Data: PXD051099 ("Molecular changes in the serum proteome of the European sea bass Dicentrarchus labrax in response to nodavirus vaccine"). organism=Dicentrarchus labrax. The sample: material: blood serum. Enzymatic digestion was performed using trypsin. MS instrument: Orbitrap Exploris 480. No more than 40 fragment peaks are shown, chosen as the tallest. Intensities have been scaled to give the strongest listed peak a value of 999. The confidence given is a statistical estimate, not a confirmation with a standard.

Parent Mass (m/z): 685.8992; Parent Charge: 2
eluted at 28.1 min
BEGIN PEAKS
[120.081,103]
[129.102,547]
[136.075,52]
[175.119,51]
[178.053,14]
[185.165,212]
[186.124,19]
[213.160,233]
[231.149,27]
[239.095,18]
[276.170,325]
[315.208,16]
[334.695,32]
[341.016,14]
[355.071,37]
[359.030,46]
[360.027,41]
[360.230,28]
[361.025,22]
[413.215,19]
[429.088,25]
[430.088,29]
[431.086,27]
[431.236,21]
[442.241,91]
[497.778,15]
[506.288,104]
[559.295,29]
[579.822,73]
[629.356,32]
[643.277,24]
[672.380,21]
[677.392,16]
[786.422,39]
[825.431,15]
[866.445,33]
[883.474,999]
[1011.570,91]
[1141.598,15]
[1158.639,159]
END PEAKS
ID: IVFKPNLQQQR (confidence 99%)
Calculated monoisotopic mass: 1369.7830 Da
Precursor mass error: +0.6 ppm
Bonds covered: 9 of 10
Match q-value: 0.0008
Neutral mass: 1369.784 Da
Peptide ends: one end was not made by the enzyme
Stretches of unproven order: none
Peak labels: y_1+ (175.119), y_3+ (431.236), y_4+ (559.295), y_5+ (672.380), y_6+ (786.422), y_7+ (883.474), y_7++ (442.241), y_8+ (1011.570), y_8++ (506.288), y_9+ (1158.639), y_9++ (579.822), y_10++ (629.356), b_2+ (213.160), b_3+ (360.230), y_7-NH3+ (866.445), y_8-NH3++ (497.778), a_2+ (185.165), p-NH3++ (677.392), int FK (276.170), imm. F (120.081)